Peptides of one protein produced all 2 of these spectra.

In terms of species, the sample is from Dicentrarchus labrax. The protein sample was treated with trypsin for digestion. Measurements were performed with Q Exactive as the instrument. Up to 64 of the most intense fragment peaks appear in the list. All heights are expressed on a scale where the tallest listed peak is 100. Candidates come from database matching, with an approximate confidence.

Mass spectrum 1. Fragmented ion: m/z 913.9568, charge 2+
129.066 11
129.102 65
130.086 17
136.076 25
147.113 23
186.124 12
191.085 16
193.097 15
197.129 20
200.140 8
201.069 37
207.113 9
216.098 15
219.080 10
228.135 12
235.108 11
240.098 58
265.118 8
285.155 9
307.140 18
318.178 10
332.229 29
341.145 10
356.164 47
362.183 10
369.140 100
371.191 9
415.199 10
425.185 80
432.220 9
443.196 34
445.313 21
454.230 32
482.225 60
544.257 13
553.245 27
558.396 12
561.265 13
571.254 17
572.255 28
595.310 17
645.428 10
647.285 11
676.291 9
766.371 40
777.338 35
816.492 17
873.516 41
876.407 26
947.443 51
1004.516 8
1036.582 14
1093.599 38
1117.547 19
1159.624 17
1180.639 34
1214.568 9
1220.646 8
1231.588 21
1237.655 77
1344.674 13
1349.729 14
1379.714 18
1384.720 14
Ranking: {"(-17.03)-QIMSFGSGYGGNSLLGKK": "very high, 99%"}
Identified fragments: y1-H2O = 129.10 | y1-NH3 = 130.09 | Y immonium = 136.08 | y1 = 147.11 | a2 = 197.13 | b2-H2O = 207.11 | y3 = 332.23 | b3 = 356.16 | a4 = 415.20 | b4-H2O = 425.19 | b4 = 443.20 | y4 = 445.31 | y5 = 558.40 | b5-H2O = 572.26 | y6 = 645.43 | b6 = 647.29 | y8 = 816.49 | y9 = 873.52 | y10 = 1036.58 | y11 = 1093.60 | y12 = 1180.64 | y13 = 1237.66 | y14 = 1384.72

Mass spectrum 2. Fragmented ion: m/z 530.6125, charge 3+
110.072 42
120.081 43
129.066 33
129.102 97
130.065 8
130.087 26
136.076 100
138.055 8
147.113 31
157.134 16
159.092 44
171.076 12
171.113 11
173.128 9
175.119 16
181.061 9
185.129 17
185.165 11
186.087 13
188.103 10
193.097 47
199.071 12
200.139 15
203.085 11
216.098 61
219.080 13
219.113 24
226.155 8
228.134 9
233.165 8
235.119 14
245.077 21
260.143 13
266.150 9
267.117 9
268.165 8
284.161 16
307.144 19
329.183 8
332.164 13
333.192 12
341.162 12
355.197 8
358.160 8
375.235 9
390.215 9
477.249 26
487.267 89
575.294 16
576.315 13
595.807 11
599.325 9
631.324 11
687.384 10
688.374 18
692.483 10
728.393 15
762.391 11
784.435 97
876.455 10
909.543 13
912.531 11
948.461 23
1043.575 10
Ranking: {"TNLAM(+15.99)MKPSLPGWK": "high, 85%", "TNLAMM(+15.99)KPSLPGWK": "very low, 10%"}
Identified fragments (top candidate): y1-H2O = 129.10 | y1-NH3 = 130.09 | y1 = 147.11 | W immonium = 159.09 | a2 = 188.10 | b2-NH3 = 199.07 | b2 = 216.10 | internal LPG = 268.17 | b3 = 329.18 | internal LAM(+15.99) = 332.16 | y2 = 333.19 | internal PGW = 341.16 | internal SLPG = 355.20 | y3 = 390.22 | y4 = 487.27 | y10²⁺ = 595.81 | y11-CH4SO²⁺ = 599.33 | y11²⁺ = 631.32 | y6 = 687.38 | y7 = 784.44 | y8 = 912.53 | y9 = 1043.58

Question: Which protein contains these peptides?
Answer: phosphoenolpyruvate carboxykinase (GTP) (pck2, A0A8C4DW15).

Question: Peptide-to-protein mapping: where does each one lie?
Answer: QIMSFGSGYGGNSLLGKK (257-274), TNLAMMKPSLPGWK (321-334).

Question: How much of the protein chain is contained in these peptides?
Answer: They account for 32 of the protein's 655 residues (5%).